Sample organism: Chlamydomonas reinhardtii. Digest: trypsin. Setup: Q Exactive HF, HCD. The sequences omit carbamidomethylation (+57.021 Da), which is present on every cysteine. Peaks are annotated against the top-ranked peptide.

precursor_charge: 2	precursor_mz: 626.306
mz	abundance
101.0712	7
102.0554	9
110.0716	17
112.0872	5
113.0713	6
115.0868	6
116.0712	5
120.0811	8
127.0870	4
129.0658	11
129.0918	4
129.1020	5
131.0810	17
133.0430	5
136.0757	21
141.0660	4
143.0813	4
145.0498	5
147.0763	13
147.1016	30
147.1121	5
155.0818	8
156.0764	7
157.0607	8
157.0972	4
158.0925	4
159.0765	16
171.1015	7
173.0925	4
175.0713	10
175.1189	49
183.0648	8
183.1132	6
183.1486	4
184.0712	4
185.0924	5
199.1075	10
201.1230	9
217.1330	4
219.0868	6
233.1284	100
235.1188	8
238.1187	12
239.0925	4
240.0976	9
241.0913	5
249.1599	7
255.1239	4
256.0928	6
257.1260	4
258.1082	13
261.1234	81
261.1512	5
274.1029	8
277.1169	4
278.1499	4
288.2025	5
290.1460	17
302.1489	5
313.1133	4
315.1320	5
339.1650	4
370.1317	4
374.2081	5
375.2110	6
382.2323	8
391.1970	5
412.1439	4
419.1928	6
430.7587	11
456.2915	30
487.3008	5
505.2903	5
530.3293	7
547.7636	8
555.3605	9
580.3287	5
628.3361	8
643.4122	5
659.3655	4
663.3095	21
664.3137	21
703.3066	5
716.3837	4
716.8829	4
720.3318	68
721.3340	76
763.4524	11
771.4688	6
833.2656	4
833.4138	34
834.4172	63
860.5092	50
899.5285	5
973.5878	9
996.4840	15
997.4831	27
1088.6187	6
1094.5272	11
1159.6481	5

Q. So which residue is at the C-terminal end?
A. Arginine, symbol R.

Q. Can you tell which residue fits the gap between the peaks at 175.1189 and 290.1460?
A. Measured gap 115.0271 versus residue mass 115.0269: a match to aspartate (D).

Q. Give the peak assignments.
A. 102.0554 Imm-E, 112.0872 Imm-R-NH3, 120.0811 Imm-F, 131.0810 a2, 136.0757 Imm-Y, 141.0660 b2-H2O, 158.0925 y1-NH3, 159.0765 b2, 175.1189 y1, 238.1187 b3-H2O, 290.1460 y2, 302.1489 GPF internal, 374.2081 PYI internal, 391.1970 a4, 419.1928 b4, 663.3095 y5, 703.3066 y6-NH3, 720.3318 y6, 833.4138 b8, 996.4840 y8

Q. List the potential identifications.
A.
- ASPYIGPFEDR | 0.99

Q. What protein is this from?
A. Dynein axonemal heavy chain 7 (CHLRE_05g244250v5, A0A2K3DSC5), residues 1234 to 1244.

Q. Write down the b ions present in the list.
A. b2, b4 and b8.